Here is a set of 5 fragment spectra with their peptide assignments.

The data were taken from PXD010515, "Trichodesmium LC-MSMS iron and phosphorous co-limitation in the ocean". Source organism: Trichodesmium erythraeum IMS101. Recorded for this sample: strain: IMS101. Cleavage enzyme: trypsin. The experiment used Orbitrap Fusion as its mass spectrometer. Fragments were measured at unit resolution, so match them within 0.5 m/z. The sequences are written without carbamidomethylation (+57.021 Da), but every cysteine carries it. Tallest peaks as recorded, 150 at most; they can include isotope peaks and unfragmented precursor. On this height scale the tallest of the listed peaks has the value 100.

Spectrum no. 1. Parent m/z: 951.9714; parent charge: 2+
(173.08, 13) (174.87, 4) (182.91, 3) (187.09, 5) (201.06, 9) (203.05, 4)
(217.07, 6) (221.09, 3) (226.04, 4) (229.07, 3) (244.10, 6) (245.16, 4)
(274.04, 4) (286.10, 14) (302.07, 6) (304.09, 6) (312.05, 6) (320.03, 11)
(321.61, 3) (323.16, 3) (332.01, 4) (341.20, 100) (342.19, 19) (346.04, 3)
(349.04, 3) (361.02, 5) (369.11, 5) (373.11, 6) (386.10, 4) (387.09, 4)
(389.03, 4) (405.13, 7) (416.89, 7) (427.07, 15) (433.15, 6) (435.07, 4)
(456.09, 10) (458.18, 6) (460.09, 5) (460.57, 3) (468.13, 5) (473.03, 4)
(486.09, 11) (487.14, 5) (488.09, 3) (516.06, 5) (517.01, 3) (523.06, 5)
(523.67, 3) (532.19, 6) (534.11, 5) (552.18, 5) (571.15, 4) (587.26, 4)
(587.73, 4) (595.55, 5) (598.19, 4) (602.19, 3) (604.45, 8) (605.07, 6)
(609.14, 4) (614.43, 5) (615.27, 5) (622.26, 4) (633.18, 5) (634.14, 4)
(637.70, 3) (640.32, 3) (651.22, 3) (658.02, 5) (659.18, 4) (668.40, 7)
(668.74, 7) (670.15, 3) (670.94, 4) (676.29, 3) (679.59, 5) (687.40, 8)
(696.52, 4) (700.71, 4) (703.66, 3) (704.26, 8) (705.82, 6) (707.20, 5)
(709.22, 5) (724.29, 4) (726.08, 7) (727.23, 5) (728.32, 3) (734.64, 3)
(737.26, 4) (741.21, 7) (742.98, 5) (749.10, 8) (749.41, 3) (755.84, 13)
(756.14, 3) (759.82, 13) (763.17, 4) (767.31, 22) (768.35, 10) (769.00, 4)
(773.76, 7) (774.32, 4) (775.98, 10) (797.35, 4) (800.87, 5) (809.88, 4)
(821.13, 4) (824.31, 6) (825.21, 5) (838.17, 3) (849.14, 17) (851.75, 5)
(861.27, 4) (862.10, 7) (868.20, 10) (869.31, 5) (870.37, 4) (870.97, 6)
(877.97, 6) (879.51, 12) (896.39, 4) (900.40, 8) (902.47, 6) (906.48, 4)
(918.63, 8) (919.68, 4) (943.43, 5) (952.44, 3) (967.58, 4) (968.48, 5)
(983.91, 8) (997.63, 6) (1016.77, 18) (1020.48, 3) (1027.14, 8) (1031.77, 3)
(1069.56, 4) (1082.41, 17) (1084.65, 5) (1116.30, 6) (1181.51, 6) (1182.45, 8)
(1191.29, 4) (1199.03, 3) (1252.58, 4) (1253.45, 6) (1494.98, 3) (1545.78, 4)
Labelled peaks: 173.08 = a2 | 201.06 = b2 | 226.04 = y2-H2O | 244.10 = y2 | 323.16 = y3-H2O | 341.20 = y3 | 456.09 = y4 | 486.09 = b5-H2O | 571.15 = y5 | 633.18 = b6-H2O | 651.22 = b6 | 704.26 = b7-H2O | 767.31 = y7 | 768.35 = y7 13C | 868.20 = y8 | 869.31 = y8 13C | 1082.41 = y10 | 1181.51 = y11 | 1252.58 = y12
Candidate sequences:
  TVSDTFAVDVTPVDDPPK - 99%
Monoisotopic mass: 1901.9258 Da
Share of listed intensity explained: 26%
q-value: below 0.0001
Protein: Peptidase-like (Tery_2814, Q110T4)
Measured neutral mass: 1901.928 Da

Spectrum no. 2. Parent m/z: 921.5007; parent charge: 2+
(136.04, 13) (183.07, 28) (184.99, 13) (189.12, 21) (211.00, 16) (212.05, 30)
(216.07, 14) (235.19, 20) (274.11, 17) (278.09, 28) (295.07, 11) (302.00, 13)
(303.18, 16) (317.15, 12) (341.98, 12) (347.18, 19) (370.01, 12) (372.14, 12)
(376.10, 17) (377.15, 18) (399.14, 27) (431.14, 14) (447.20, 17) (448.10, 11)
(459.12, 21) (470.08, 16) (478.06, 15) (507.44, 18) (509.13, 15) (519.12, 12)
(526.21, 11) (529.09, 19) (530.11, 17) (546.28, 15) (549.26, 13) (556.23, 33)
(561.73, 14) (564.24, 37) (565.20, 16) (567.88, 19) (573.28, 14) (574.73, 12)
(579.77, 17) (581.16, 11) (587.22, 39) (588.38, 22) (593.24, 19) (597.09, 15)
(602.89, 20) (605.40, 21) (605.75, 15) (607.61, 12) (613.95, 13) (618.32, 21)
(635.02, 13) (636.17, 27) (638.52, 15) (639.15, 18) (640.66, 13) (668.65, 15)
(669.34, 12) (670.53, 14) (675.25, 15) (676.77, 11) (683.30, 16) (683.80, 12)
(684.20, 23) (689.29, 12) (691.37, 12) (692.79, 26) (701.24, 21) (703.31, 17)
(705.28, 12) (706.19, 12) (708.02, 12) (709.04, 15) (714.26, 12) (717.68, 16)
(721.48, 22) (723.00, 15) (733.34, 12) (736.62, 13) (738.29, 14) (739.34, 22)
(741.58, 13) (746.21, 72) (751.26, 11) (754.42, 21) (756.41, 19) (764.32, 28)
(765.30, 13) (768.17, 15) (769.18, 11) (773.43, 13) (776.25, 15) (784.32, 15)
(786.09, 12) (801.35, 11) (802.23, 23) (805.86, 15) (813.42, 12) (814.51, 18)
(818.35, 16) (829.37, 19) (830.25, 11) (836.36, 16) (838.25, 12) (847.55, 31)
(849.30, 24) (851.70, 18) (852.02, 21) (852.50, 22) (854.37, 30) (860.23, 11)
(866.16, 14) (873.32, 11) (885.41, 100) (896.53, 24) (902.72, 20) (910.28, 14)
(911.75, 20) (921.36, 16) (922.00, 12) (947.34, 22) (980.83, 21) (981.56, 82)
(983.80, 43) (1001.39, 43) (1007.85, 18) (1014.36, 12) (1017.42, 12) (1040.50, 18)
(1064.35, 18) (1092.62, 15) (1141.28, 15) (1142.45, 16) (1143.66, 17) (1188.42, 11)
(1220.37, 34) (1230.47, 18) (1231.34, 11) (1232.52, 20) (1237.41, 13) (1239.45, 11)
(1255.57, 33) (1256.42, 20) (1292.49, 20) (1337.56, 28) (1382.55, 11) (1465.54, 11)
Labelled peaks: 235.19 = a2 | 278.09 = y2 | 377.15 = y3 | 447.20 = b4-H2O | 587.22 = y5 | 675.25 = b6-NH3 | 801.35 = a7 | 814.51 = y8 | 829.37 = b7 | 830.25 = b7 13C | 885.41 = y9 | 1142.45 = b11 | 1255.57 = b12 | 1256.42 = b12 13C
Candidate sequences:
  YVTTNLHQAGGIPLVMK - 99%
Monoisotopic mass: 1840.9869 Da
Share of listed intensity explained: 13%
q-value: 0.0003
Protein: Dihydroxy-acid dehydratase (ilvD, Q11AD1)
Measured neutral mass: 1840.987 Da

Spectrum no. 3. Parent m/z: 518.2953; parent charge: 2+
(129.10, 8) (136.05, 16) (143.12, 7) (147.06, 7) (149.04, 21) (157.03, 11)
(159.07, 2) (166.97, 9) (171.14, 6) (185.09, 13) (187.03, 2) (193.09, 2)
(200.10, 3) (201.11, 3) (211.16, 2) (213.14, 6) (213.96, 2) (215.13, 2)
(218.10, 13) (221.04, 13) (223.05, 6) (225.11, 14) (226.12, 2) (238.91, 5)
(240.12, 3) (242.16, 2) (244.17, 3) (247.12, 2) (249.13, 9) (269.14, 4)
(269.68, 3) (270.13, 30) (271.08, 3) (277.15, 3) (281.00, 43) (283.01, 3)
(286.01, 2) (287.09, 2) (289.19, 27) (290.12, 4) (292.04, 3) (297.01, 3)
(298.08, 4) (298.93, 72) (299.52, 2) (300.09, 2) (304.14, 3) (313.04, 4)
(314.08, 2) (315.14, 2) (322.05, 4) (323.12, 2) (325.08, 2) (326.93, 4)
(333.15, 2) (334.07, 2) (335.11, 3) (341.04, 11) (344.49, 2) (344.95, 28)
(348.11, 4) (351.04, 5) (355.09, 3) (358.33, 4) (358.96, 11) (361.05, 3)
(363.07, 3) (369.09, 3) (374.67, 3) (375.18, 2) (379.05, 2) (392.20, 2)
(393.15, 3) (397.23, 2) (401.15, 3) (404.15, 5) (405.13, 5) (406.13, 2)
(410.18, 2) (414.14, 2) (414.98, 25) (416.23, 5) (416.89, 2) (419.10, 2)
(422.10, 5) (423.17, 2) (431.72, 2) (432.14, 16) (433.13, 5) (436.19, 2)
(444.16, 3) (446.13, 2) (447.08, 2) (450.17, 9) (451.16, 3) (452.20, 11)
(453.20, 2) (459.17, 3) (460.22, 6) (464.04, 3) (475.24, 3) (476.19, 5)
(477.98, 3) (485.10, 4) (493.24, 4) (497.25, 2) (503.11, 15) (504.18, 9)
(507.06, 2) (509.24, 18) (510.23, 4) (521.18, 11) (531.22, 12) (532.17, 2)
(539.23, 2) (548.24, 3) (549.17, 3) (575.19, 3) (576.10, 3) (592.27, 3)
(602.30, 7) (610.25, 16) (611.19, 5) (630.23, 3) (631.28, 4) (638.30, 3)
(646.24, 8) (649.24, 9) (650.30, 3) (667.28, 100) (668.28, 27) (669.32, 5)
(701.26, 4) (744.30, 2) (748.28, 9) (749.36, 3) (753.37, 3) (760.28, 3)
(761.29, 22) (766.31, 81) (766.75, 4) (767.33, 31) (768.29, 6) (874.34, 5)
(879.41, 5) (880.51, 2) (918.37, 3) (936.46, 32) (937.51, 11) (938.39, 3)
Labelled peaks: 129.10 = a2 or y1-H2O | 136.05 = immonium Y | 147.06 = y1 | 157.03 = b2 | 218.10 = y2 | 242.16 = a3 | 270.13 = b3 | 289.19 = y3 | 452.20 = y4 | 453.20 = y4 13C | 592.27 = y6-H2O | 610.25 = y6 | 611.19 = y6 13C | 649.24 = y7-H2O | 667.28 = y7 | 668.28 = y7 13C | 766.31 = y8 | 879.41 = y9 | 880.51 = y9 13C | 936.46 = y10 | 937.51 = y10 13C
Candidate sequences:
  VGIVGTGYAAK - 99%
Monoisotopic mass: 1034.5760 Da
Share of listed intensity explained: 35%
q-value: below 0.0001
Protein: Oxidoreductase-like (Tery_0913, Q117L2)
Measured neutral mass: 1034.576 Da

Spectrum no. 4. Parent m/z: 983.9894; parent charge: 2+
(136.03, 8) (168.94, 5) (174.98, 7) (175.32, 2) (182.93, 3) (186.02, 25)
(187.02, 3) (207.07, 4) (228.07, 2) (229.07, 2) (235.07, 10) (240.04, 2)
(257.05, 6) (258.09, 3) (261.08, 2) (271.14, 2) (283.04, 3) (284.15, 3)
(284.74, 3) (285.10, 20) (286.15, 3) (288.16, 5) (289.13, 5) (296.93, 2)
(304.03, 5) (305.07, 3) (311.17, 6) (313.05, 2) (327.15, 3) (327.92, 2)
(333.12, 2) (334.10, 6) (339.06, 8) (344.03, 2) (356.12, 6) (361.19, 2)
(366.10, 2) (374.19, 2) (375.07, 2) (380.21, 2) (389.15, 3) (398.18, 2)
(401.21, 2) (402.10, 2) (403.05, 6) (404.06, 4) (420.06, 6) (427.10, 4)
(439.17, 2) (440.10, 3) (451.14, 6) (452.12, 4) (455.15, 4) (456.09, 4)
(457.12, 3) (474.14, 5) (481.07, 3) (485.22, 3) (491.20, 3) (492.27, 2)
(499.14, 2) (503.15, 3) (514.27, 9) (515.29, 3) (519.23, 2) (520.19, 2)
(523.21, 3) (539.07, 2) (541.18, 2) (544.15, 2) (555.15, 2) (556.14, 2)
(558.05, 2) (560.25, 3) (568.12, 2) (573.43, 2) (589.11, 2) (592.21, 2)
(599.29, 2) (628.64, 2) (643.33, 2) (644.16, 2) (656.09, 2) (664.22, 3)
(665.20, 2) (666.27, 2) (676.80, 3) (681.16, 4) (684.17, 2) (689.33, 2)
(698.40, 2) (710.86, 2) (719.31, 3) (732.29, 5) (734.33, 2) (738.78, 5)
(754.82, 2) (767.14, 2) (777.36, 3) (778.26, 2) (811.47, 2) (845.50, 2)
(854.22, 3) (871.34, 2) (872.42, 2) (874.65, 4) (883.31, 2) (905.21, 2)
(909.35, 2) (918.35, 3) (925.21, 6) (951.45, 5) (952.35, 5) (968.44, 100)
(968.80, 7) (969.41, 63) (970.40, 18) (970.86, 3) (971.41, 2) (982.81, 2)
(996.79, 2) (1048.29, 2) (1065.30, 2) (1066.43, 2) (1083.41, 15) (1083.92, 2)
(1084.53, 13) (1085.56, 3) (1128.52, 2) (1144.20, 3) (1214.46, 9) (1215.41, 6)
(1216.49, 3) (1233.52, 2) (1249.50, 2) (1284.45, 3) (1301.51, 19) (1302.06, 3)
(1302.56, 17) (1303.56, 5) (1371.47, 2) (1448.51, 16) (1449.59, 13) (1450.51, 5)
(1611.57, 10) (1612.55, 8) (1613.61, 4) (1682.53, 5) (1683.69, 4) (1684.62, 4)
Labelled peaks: 136.03 = immonium Y | 168.94 = b2-NH3 | 174.98 = y1 | 186.02 = b2 | 257.05 = a3 | 285.10 = b3 | 288.16 = y2 | 339.06 = b4-NH3 | 356.12 = b4 | 401.21 = y3 | 491.20 = a5 | 514.27 = y4 | 515.29 = y4 13C | 519.23 = b5 | 643.33 = y5 | 871.34 = y7 | 951.45 = y8-NH3 | 968.44 = y8 | 1066.43 = y9-NH3 | 1083.41 = y9 | 1214.46 = y10 | 1215.41 = y10 13C | 1301.51 = y11 | 1448.51 = y12 | 1449.59 = y12 13C | 1611.57 = y13 | 1612.55 = y13 13C
Candidate sequences:
  GQVAYFSMDPNNELLLR - 99%
Monoisotopic mass: 1965.9618 Da
Share of listed intensity explained: 41%
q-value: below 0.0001
Protein: Cyanophycin synthetase (Tery_1965, Q113V7)
Measured neutral mass: 1965.964 Da

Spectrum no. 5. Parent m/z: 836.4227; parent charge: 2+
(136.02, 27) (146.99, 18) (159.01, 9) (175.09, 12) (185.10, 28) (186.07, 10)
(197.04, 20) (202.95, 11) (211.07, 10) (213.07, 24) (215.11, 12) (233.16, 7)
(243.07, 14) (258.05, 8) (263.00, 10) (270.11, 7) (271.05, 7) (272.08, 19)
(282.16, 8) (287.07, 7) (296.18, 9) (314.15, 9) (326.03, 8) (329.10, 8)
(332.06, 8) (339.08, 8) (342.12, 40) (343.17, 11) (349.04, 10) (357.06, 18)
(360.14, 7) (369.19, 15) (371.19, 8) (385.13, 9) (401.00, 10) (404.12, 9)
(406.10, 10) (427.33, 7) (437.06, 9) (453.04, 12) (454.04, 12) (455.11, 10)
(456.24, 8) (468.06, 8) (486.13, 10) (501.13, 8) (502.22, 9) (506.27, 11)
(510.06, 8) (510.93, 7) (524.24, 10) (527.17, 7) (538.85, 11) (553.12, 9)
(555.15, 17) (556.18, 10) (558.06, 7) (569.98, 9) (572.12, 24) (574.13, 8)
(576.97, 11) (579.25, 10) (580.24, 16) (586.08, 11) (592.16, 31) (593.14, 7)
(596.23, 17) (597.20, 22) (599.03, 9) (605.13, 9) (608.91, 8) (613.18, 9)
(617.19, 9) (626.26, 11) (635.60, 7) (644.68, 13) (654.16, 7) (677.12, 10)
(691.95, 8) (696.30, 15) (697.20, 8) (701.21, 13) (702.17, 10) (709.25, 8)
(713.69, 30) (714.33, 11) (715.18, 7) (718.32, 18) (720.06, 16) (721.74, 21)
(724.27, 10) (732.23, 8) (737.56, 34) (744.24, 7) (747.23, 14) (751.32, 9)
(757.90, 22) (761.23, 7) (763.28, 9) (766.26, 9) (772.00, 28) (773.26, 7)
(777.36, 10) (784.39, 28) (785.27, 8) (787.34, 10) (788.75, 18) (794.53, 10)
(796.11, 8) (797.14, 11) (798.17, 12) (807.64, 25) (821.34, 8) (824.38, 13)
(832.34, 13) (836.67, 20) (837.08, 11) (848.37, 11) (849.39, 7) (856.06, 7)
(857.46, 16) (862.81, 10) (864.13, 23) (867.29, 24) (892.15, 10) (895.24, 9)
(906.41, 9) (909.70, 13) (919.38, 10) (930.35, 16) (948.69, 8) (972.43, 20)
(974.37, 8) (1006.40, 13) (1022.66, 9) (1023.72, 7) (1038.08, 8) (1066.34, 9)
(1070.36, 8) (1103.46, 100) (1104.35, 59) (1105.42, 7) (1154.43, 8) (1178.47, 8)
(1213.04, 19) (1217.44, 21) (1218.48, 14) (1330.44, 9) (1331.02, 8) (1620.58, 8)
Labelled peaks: 136.02 = immonium Y | 175.09 = y1 | 185.10 = a2 | 213.07 = b2 | 314.15 = a3 | 342.12 = b3 | 427.33 = a4 | 501.13 = y3 | 555.15 = y4-NH3 | 572.12 = y4 | 701.21 = y5 | 919.38 = y7 | 1006.40 = y8 | 1103.46 = y9 | 1104.35 = y9 13C | 1154.43 = b11-NH3 | 1217.44 = y10 | 1218.48 = y10 13C | 1330.44 = y11
Candidate sequences:
  VIEINPSFAEAYYR - 99%
Monoisotopic mass: 1670.8304 Da
Share of listed intensity explained: 23%
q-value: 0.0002
Protein: TPR repeat (Tery_3965, Q10XN4)
Measured neutral mass: 1670.831 Da